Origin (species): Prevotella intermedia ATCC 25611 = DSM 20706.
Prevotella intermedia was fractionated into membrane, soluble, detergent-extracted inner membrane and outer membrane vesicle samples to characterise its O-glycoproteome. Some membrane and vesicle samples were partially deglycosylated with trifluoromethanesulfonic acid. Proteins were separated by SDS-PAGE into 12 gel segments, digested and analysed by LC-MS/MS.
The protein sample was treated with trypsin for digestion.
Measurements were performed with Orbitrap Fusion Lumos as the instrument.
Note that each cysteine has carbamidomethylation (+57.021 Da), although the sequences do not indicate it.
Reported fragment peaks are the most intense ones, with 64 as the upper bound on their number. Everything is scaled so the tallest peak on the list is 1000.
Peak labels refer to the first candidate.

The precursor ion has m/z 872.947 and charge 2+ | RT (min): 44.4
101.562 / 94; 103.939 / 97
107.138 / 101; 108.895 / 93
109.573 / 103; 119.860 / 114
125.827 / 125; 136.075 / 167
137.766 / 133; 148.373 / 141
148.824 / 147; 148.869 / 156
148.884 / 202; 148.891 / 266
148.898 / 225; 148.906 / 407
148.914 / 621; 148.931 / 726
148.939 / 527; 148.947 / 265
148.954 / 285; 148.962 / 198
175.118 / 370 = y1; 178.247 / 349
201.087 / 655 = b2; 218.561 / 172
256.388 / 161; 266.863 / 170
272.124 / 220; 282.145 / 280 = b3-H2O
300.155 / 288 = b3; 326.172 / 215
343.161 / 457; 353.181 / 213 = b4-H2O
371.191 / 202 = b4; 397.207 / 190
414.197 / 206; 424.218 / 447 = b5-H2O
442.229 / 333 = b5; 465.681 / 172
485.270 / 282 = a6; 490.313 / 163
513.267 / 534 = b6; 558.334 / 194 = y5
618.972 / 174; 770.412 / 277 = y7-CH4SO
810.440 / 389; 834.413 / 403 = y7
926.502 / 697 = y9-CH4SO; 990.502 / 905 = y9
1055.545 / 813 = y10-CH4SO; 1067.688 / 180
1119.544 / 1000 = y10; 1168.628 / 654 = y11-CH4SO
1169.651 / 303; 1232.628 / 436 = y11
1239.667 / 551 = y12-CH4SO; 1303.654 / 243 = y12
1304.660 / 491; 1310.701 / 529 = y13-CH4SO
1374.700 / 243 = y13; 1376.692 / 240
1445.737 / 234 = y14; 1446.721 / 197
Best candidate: EAVAAAIEGVEM[Oxidation]GNVIR (0.98)
Modified residues: oxidation on M12
Calculated mass: 1743.8825 Da
Intensity explained: 53%
Protein: Lipoyl synthase (lipA, A0A2M8TQ23)
Residues the ladder does not order: E1-A2, G9-V10, E11-M12, G13-I16